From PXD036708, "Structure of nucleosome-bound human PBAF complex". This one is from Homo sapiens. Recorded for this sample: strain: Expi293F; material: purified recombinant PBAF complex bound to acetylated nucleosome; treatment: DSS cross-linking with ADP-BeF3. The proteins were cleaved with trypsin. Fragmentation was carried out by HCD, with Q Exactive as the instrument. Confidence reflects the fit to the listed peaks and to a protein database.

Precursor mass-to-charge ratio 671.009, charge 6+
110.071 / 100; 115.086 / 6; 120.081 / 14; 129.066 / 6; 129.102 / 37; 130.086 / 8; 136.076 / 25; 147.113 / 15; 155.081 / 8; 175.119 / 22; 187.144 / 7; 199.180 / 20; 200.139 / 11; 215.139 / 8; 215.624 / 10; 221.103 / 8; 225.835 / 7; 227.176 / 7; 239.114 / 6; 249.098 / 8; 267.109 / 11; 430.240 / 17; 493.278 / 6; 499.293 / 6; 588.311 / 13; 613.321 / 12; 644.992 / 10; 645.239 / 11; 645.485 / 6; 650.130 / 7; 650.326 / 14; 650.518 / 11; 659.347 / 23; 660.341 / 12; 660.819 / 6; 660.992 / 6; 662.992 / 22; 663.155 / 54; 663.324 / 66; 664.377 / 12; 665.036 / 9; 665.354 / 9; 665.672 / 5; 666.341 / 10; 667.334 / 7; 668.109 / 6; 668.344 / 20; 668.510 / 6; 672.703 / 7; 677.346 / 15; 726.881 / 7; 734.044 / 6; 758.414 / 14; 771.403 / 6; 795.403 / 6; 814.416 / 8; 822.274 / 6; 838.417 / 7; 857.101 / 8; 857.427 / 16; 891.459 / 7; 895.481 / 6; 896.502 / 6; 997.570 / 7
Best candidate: LIEHPSSSH(+57.02)QMLSEIRPQAIEQVQTQTHVASAPASR
Certainty: 15%
Other candidates: LIEHPSSSHQM(+57.02)LSEIRPQAIEQVQTQTHVASAPASR, probability 5%; LIEHPSSSHQMLSE(+57.02)IRPQAIEQVQTQTHVASAPASR, probability 5%; LIEHPSSSHQMLSEIRPQAIE(+57.02)QVQTQTHVASAPASR, probability 5%
The doubt is over which residue is modified.
Neutral mass: 4020.010 Da
Interpreted peaks (best match):
H immonium 110.071
y1+ 175.119
a2+ 199.180
y4++ 215.624
b2+ 227.176
y4+ 430.240
b4+ 493.278
y6+ 588.311
y12++ 613.321
y7+ 659.347
b17+++ 667.334
y13-H2O++ 668.344
y13++ 677.346
y14++ 726.881
y8+ 758.414
b20+++ 771.403
b21+++ 814.416
b22+++ 857.101
y9+ 895.481